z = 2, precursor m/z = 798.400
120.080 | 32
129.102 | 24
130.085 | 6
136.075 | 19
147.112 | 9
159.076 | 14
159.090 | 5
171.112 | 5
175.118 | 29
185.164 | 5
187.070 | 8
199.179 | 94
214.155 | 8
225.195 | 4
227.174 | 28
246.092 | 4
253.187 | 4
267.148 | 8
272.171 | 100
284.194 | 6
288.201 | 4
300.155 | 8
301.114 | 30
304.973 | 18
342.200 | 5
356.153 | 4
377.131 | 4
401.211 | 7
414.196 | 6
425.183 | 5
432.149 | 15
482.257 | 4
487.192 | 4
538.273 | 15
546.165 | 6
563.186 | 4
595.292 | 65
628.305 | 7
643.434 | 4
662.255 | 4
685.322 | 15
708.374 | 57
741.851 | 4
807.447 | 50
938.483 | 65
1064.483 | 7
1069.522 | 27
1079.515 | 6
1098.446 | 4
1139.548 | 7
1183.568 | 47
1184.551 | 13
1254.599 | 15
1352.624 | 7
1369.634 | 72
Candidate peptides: {"LIN(deam)ANMMVLGHEPR": 0.99}
Chemical formula: C68H114N20O20S2 | Monoisotopic mass: 1594.7960 Da | Explained intensity: 77% | Bonds covered: 13 of 13 | Protein's organism: Mus musculus | Measured neutral mass: 1594.785 Da
Ion assignments: 272.171 y2 | 199.179 a2 | 1369.634 y12 | 595.292 y5 | 938.483 y8 | 708.374 y6 | 807.447 y7 | 1183.568 y10 | 301.114 internal N(deam)AN | 175.118 y1 | 227.174 b2 | 1069.522 y9 | 685.322 y12²⁺ | 432.149 internal N(deam)ANM | 538.273 y4 | 1254.599 y11 | 159.076 internal N(deam)A-CO | 187.070 internal N(deam)A | 300.155 internal IN(deam)A | 401.211 y3 | 414.196 internal IN(deam)AN | 171.112 internal LG | 342.200 b3 | 246.092 internal NM | 741.851 y13²⁺ | 377.131 internal NMM

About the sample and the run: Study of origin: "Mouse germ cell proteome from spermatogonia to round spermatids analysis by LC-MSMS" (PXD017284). The sample was taken from Mus musculus. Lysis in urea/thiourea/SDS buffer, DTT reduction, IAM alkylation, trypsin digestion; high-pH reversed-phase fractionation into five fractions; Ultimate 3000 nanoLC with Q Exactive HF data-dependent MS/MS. Sample conditions: material: male germ cells; fraction: fraction 3. Digest: trypsin. Precursors were fragmented using HCD; instrument: Q Exactive HF.